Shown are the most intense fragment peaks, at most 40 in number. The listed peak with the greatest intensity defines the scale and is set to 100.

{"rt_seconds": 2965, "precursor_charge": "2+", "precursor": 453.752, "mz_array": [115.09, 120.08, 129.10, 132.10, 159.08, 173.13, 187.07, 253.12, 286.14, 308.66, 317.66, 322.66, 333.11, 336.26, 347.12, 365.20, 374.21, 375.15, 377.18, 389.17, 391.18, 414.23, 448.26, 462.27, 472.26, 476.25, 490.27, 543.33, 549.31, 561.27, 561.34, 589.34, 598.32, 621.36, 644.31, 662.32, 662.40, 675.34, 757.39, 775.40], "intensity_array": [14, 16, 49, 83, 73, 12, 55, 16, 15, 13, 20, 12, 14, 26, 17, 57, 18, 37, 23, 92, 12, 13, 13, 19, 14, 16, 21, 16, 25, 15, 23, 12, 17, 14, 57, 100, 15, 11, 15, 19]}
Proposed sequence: DAVKM(ox)TII
Chance of being right: 99%
Formula: C39H71N9O13S
Share of listed intensity explained: 49%
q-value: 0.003
Observed mass: 905.489 Da
Order not fixed by the main ion series: D1-A2
Fragment ions: 132.10 = y1, 159.08 = a2, 187.07 = b2, 286.14 = b3, 322.66 = b6-H2O^2, 377.18 = int KM(ox)T, 414.23 = b4, 476.25 = int VKM(ox)T, 490.27 = int KM(ox)TI, 561.27 = b5, 598.32 = b6-CH4SO, 621.36 = y5, 644.31 = b6-H2O, 662.32 = b6, 757.39 = b7-H2O, 775.40 = b7

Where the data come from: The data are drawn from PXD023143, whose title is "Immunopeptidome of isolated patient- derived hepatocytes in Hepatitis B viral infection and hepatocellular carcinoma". The sample comes from Homo sapiens. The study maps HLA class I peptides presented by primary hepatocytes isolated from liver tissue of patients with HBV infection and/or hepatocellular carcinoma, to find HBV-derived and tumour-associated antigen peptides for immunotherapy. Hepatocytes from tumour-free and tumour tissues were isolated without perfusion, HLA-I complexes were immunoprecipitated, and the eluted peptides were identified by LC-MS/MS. Sample details: extract: HLA-I bound peptides (immunoprecipitation). Note that the peptides were measured with no protease digestion. The measurements used Orbitrap Fusion Lumos as the mass spectrometer and HCD for fragmentation.